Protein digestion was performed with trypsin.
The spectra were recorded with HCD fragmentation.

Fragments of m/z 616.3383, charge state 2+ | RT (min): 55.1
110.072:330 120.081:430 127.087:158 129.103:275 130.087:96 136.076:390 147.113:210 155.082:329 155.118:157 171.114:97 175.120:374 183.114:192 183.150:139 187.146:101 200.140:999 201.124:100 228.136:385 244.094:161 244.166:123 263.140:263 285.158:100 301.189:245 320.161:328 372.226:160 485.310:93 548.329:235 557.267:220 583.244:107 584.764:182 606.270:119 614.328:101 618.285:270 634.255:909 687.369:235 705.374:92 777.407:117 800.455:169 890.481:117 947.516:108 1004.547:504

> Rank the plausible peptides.
NIGFLSDIAGPK [0.99]

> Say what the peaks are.
imm(F) (120.081) | int. GP-CO (127.087) | y1-H2O (129.103) | y1-NH3 (130.087) | y1 (147.113) | int. GP (155.082) | int. IG (171.114) | int. LS-H2O (183.114) | a2 (200.140) | int. LS (201.124) | b2 (228.136) | y2 (244.166) | b3 (285.158) | y3 (301.189) | y4 (372.226) | y5 (485.310) | b6-H2O (614.328) | y7 (687.369) | y8 (800.455) | y9 (947.516) | y10 (1004.547)

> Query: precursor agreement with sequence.
The error is +1.0 ppm relative to the theoretical m/z of 616.3377.

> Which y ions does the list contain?
y1, y2, y3, y4, y5, y7, y8, y9 and y10.

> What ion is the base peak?
The ion at m/z 200.140 is a2, corresponding to the first 2 residues (NI), charge 1+, minus CO.